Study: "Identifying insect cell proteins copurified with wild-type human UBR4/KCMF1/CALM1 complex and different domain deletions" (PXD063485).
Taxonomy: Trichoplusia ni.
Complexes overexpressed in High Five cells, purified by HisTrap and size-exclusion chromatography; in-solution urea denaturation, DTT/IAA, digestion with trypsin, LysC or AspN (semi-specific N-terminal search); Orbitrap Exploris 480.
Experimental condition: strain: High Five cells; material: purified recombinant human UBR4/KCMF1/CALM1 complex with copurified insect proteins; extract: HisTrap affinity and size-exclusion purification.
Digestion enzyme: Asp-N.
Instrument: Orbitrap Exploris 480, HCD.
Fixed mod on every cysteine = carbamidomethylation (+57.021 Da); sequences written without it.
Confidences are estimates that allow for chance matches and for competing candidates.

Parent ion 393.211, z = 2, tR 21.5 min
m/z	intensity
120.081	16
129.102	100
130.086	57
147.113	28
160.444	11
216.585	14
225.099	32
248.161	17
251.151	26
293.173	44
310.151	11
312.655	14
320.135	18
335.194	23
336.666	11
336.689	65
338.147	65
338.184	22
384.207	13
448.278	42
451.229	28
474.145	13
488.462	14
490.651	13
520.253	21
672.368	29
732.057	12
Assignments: y1-H2O 129.102, y1-NH3 130.086, y1 147.113, SH internal 225.099, y2 248.161, HL internal 251.151, y5++ 293.173, a3 310.151, b3-H2O 320.135, y3 335.194, y6++ 336.689, b3 338.147, SHL internal 338.184, prec-H2O++ 384.207, y4 448.278, b4 451.229, b5-H2O 520.253, y6 672.368
Suggested sequence: (ac)-ASHLSTK [confident, 99%]
Modifications: acetylation on the N-terminus
Monoisotopic mass: 784.4079 Da
Intensity explained: 85%
Backbone bonds with an ion: 6 of 6
From protein: Mediator of RNA polymerase II transcription subunit 4 (LOC113496803, A0A7E5VUE4)
Order not shown by the fragments: none